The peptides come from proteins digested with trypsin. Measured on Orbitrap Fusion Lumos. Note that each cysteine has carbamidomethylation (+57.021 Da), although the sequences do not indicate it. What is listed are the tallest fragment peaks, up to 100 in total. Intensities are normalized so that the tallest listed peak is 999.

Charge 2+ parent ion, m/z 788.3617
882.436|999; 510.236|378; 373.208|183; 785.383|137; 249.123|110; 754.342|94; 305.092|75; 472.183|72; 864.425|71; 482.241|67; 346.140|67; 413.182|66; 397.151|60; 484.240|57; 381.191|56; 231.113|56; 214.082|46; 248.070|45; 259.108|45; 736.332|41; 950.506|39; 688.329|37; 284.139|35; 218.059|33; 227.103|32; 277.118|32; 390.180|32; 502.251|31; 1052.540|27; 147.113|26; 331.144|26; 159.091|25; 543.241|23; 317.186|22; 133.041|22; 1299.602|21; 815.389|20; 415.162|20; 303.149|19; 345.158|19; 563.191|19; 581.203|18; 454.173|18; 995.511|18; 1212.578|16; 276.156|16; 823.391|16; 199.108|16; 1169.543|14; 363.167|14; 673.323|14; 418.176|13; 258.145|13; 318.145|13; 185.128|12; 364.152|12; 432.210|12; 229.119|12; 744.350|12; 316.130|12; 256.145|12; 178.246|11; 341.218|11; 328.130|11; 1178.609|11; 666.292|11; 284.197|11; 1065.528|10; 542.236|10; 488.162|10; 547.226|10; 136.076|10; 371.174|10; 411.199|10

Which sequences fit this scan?
EFSCGIPPWEPEK, probability 99%

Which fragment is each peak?
y7 882.436 | int PPWE 510.236 | y3 373.208 | y6 785.383 | a2 249.123 | int SCG 305.092 | y7-H2O 864.425 | b3-H2O 346.140 | int PWE 413.182 | y4-H2O 484.240 | int PPW 381.191 | int SC 248.070 | b2-H2O 259.108 | int PPWEPE 736.332 | y5 688.329 | int PW 284.139 | int CG 218.059 | int EP 227.103 | b2 277.118 | y4 502.251 | y9 1052.540 | y1 147.113 | int CGI 331.144 | imm(W) 159.091 | y11 1299.602 | b5-H2O 563.191 | b5 581.203 | y8 995.511 | y10 1212.578 | y2 276.156 | int EP-CO 199.108 | int SCGI 418.176 | y2-H2O 258.145 | b3 364.152 | int WE 316.130 | int PW-CO 256.145